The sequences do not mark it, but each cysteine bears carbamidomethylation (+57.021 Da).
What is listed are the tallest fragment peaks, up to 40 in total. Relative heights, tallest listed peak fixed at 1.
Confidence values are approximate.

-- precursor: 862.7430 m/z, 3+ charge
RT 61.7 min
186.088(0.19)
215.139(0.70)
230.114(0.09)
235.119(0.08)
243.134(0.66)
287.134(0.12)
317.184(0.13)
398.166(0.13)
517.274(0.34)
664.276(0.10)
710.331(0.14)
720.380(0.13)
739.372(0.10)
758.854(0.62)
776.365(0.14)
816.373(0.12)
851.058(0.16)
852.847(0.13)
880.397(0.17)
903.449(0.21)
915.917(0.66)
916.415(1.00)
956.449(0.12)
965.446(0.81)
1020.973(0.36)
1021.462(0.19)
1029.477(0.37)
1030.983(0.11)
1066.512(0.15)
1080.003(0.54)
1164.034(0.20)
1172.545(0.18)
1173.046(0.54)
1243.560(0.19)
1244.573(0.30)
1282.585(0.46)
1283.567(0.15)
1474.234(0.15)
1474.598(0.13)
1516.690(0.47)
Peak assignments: 517.274 -> y4; 903.449 -> y8; 1066.512 -> y9 +Y; 1282.585 -> y11 +SE; 710.331 -> y12²⁺ +H; 1516.690 -> y13 +P; 758.854 -> y13²⁺; 880.397 -> y15²⁺ +EN; 915.917 -> y16²⁺ +A; 965.446 -> y17²⁺ +V; 1029.477 -> y18²⁺ +Q; 1080.003 -> y19²⁺ +T; 1172.545 -> y21²⁺ +GQ; 243.134 -> b2 +LE; 287.134 -> y2-NH3; 956.449 -> y17-H2O²⁺; 1020.973 -> y18-NH3²⁺; 1164.034 -> y21-NH3²⁺; 739.372 -> b7-NH3; 215.139 -> a2; 186.088 -> internal-GQ; 230.114 -> internal-QT; 235.119 -> internal-PH; 916.415 -> y16²⁺ iso1
Candidates, best first: {"LEGQTQVAENPHSEYGLTDNVER": "confident"}
Mass error: +3.0 ppm
Observed mass: 2585.207 Da
Order taken from the database: L1-E2, G3-Q4, E9-N10, S13-E14, G16-D19, N20-R23

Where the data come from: Species: Homo sapiens. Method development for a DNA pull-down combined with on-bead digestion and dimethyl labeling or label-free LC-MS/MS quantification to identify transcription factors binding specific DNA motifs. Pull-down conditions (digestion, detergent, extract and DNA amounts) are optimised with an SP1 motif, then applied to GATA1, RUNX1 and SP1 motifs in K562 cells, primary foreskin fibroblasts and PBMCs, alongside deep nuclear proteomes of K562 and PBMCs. Experimental condition: material: peripheral blood mononuclear cell nuclear extract; treatment: none (nuclear proteome); extract: nuclear extract, FASP digest; method: label-free, SAX fractionation; fraction: SAX pH 4. The fragmentation method was HCD.